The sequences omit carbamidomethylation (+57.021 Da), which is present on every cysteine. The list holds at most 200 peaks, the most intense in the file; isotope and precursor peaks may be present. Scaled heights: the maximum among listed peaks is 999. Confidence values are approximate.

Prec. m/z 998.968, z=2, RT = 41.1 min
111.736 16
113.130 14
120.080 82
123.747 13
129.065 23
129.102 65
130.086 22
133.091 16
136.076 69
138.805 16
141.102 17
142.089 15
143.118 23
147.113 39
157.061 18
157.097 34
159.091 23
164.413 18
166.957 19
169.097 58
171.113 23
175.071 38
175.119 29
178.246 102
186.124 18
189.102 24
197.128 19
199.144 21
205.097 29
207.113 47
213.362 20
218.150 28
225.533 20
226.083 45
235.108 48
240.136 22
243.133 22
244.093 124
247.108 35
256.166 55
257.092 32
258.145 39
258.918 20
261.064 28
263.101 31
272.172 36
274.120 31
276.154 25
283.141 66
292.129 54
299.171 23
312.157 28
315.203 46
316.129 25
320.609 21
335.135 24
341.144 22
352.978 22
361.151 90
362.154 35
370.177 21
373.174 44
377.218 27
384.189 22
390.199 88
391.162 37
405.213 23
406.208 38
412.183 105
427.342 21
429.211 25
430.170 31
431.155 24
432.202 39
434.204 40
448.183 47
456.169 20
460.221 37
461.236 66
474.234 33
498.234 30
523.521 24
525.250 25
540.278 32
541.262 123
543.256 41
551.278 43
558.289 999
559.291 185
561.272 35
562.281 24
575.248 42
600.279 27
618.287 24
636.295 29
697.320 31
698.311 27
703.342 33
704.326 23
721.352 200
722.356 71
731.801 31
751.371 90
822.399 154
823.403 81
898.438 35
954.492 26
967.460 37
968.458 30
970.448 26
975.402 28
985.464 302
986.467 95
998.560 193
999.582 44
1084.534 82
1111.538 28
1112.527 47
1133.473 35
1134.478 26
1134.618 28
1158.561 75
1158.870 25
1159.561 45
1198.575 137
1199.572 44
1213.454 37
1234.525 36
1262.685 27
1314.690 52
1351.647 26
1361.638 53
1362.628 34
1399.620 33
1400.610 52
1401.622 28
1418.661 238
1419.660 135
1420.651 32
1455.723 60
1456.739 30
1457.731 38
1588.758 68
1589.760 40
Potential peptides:
1. SSSFGLGYNVYTYPANEK	99%
Elemental formula: C91H129N21O30
Monoisotopic mass: 1995.9214 Da
Explained intensity: 60%
Cleavages seen: 14 of 17
Precursor neutral mass: 1995.921 Da
Cleavage: one end was not made by the enzyme
Annotated peaks: imm(F) = 120.080; y(1)-H2O = 129.102; y(1)-NH3 = 130.086; imm(Y) = 136.076; internal PA-CO = 141.102; internal GL-CO = 143.118; y(1) = 147.113; b(2)-H2O = 157.061; internal PA = 169.097; internal GL = 171.113; b(2) = 175.071; internal FG = 205.097; internal SF-CO = 207.113; internal SF = 235.108; b(3)-H2O = 244.093; y(2)-H2O = 258.145; internal SFG-H2O = 274.120; y(2) = 276.154; internal PAN = 283.141; internal SFG = 292.129; internal GYN = 335.135; y(3)-NH3 = 373.174; y(3) = 390.199; b(4)-H2O = 391.162; internal SFGL = 405.213; internal PANE = 412.183; internal GYNV = 434.204; b(5)-H2O = 448.183; y(4) = 461.236; y(5)-H2O = 540.278; y(5)-NH3 = 541.262; y(5) = 558.289; y(5) iso1 = 559.291; b(6)-H2O = 561.272; b(7)-H2O = 618.287; b(7) = 636.295; y(6)-H2O = 703.342; y(6)-NH3 = 704.326; y(6) = 721.352; y(6) iso1 = 722.356; y(7) = 822.399; y(7) iso1 = 823.403; y(8)-H2O = 967.460; y(8)-H2O iso1 = 968.458; y(8) = 985.464; y(8) iso1 = 986.467; y(9) = 1084.534; y(10) = 1198.575; y(10) iso1 = 1199.572; y(11) = 1361.638; y(12) = 1418.661; y(12) iso1 = 1419.660; y(14) = 1588.758; y(14) iso1 = 1589.760

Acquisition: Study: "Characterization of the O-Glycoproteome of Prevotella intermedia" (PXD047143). The sample originates from Prevotella intermedia ATCC 25611 = DSM 20706. Experimental condition: strain: ATCC 25611. Digestion enzyme: trypsin. Tandem mass spectra were obtained on Orbitrap Fusion Lumos.